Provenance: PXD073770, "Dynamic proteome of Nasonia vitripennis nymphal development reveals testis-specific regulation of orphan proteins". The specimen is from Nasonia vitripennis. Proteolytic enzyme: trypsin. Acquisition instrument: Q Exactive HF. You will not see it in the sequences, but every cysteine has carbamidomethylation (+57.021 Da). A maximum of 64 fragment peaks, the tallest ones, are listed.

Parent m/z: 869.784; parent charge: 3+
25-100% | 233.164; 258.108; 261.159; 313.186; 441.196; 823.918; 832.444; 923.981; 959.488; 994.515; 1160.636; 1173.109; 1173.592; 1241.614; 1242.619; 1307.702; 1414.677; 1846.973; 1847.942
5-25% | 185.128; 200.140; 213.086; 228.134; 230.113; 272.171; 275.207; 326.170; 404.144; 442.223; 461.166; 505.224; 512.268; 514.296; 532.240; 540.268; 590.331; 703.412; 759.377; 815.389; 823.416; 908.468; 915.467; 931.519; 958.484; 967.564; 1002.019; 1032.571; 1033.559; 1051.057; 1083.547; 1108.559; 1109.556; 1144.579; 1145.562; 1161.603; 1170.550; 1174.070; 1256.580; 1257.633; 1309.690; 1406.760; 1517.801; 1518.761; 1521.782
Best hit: AIQEYGVPDIDVFQTVELWEKK [0.99]
Elemental formula: C121H183N27O37 | Theoretical neutral mass: 2606.3268 Da | Explained intensity: 36% | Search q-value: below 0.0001 | Observed mass: 2606.330 Da | Order taken from the database: A1-I2, G6-V7, P8-I10, W19-E20
Peaks accounted for:
y2: 275.21
y4: 590.33
y5: 703.41
y6: 832.44
y7: 931.52
y8: 1032.57
y9: 1160.64
y10: 1307.70
y11: 1406.76
y12: 1521.78
y15: 1846.97
y15(2+): 923.98
y17(2+): 1002.02
y18(2+): 1083.55
b2: 185.13
b3: 313.19
b4: 442.22
y15-NH3(2+): 915.47
int(PDI): 326.17
int(PDID): 441.20
int(PDIDV): 540.27
Probable second peptide in the scan: FLEDIATAQVFKPWEISDEIPR, 3+, precursor 868.78. Ions: b2 261.16, y2 272.17, b4 505.22, y4 514.30, y8 958.48, y10 1241.61